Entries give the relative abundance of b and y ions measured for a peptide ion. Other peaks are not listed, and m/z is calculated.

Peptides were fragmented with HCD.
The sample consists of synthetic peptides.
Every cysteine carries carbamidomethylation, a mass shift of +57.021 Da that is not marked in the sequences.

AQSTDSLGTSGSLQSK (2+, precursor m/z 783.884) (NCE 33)
147.113 / 0.69 = y1
200.103 / 0.98 = b2
234.145 / 0.21 = y2
287.135 / 0.42 = b3
362.203 / 0.27 = y3
475.287 / 0.20 = y4
619.341 / 0.20 = y6
706.373 / 0.35 = y7
864.442 / 1.00 = y9
1092.480 / 0.37 = b12
1179.585 / 0.20 = y12

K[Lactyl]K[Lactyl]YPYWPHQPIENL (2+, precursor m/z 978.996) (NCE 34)
132.102 / 0.02 = y1
246.145 / 0.05 = y2
375.187 / 0.04 = y3
401.239 / 1.00 = b2
564.303 / 0.66 = b3
585.324 / 0.30 = y5
661.356 / 0.03 = b4
713.383 / 0.08 = y6
824.419 / 0.03 = b5
850.442 / 0.12 = y7
947.495 / 0.42 = y8
1010.498 / 0.06 = b6
1133.574 / 0.12 = y9
1244.610 / 0.03 = b8
1296.637 / 0.04 = y10
1372.668 / 0.04 = b9
1393.690 / 0.33 = y11
1556.753 / 0.14 = y12
1756.869 / 0.02 = y13

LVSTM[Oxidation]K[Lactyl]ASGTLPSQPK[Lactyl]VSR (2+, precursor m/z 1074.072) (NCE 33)
175.119 / 0.08 = y1
213.160 / 0.05 = b2
262.151 / 0.15 = y2
361.219 / 0.07 = y3
658.388 / 0.47 = y5
748.391 / 0.03 = b6
786.447 / 0.04 = y6
873.479 / 0.07 = y7
970.532 / 1.00 = y8
1083.616 / 0.16 = y9
1184.663 / 0.10 = y10
1241.685 / 0.26 = y11
1328.717 / 0.59 = y12
1399.754 / 0.37 = y13
1599.870 / 0.14 = y14